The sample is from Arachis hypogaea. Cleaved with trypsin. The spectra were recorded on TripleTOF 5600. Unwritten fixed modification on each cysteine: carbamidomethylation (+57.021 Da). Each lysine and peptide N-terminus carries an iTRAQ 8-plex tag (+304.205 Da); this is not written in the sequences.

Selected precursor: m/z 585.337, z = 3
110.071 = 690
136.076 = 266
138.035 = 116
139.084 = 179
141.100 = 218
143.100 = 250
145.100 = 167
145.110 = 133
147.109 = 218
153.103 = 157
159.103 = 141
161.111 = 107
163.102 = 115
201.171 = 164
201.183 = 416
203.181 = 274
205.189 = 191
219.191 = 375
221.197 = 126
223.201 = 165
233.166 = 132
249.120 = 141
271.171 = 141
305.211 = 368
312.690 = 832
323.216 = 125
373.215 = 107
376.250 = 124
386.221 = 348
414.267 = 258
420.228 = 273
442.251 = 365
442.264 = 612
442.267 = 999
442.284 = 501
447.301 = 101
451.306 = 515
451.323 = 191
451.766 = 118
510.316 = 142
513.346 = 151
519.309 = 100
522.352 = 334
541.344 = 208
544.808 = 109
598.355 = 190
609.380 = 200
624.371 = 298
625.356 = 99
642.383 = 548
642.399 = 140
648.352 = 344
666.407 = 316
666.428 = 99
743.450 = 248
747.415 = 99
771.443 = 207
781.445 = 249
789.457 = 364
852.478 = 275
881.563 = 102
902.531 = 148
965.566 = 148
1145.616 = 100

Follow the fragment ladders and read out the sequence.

The neutral mass of the precursor (m/z 585.337, 3+) is 1752.989 Da.

y series | from C-terminus | start H2O + H+ (19.018):
y1 451.323: +432.305 = K(+304.21)
y2 522.352: +71.029 = A
y3 609.380: +87.028 = S
y4 666.407: +57.027 = G
y5 781.445: +115.038 = D
y6 852.478: +71.033 = A
y7 965.566: +113.088 = L/I
Gap from the last y ion to MH+: 788.43 = an unassigned stretch

Here is the b series, read from the N-terminus and starting from a proton (1.007):
b1 442.267: +441.260 = H with the terminal +304.21
b2 541.344: +99.077 = V
b3 642.383: +101.039 = T
b4 789.457: +147.074 = F
b5 902.531: +113.074 = L/I
b 1145.616: +243.085 = a gap that may be D + Q, or E + N, or G + W (this step gives no order)
MH+ - H2O - last b ion: 590.37 = an unassigned stretch

Sequence matched: HVTFLADGSAK (theoretical mass 1752.998 Da). The masses do not tell L from I, so that choice is not read from the ladders.

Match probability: 0.99
Assigned peaks:
* 451.32 = y1
* 522.35 = y2
* 609.38 = y3
* 666.41 = y4
* 781.45 = y5
* 852.48 = y6
* 965.57 = y7
* 442.27 = b1
* 541.34 = b2
* 271.17 = b2++
* 642.38 = b3
* 789.46 = b4
* 902.53 = b5
* 451.77 = b5++
* 544.81 = b7++
* 1145.62 = b8
* 648.35 = y10-NH3++
* 624.37 = b3-H2O
* 312.69 = b3-H2O++
* 771.44 = b4-H2O
* 386.22 = b4-H2O++
* 513.35 = a2
* 110.07 = imm H
* 305.21 = intact tag